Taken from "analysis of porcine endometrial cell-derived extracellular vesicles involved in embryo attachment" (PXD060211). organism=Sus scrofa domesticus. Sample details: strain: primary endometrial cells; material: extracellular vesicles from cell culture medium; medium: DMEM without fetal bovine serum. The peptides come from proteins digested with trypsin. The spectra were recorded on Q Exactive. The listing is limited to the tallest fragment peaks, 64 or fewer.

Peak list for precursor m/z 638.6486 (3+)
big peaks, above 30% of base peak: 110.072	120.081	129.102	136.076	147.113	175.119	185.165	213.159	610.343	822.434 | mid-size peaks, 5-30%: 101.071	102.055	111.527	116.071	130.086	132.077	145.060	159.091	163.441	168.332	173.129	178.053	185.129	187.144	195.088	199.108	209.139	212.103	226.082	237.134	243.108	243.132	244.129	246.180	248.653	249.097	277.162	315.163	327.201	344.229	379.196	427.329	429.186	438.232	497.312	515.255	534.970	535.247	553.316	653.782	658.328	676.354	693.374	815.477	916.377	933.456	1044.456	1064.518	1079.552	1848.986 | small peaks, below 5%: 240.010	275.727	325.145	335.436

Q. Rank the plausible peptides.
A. SGVYQHVTGDLM(+15.99)GGHAIR
How sure: very high
Not ruled out: none

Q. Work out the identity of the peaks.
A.
101.071 → Q immonium
110.072 → H immonium
136.076 → Y immonium
145.060 → b(2)
175.119 → y(1)
244.129 → b(3)
248.653 → y(4)++
277.162 → y(5)++
379.196 → y(7)++
429.186 → int(YQH)
535.247 → b(5)
553.316 → y(5)
610.343 → y(6)
693.374 → y(7)-CH4SO
1044.456 → b(10)
1079.552 → y(11)-CH4SO

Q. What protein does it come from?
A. Cathepsin B (CTSB, A1E295), residues 264 to 281.

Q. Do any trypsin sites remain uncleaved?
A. None present.